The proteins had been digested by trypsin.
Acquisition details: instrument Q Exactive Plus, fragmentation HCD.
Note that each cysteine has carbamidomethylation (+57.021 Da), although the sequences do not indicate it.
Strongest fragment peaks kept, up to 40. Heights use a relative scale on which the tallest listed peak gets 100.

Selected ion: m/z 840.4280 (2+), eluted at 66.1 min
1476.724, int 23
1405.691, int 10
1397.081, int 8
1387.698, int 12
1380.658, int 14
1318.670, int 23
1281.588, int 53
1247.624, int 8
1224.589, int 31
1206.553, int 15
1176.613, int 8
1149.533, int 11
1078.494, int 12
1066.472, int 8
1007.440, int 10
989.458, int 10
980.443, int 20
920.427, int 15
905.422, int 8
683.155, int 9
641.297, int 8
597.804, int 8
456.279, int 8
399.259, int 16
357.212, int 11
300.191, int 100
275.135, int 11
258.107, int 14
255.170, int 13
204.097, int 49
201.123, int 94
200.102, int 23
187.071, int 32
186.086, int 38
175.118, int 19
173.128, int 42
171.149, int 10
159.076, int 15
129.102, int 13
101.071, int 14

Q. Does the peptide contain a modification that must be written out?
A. No reportable modification.

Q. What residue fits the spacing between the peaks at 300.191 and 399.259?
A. Gap of 99.068 observed, consistent with residue mass 99.068 for valine (V).

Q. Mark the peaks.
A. 101.07 Imm-Q; 159.08 internal AS; 173.13 a2; 186.09 y2-H2O; 187.07 y2-NH3; 200.10 internal QA; 201.12 b2; 204.10 y2; 258.11 y3-NH3; 275.14 y3; 300.19 b3; 399.26 b4; 456.28 b5; 641.30 y14^2; 980.44 y11; 1176.61 b12; 1206.55 y13-H2O; 1281.59 y14; 1318.67 b14; 1380.66 y15; 1387.70 b15-H2O

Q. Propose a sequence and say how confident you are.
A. SIVVGPFPHGGQAASAQG, probability 99%

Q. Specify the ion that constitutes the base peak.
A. The annotation at m/z 300.191 is b3, which stands for the first 3 residues (SIV), charge 1+.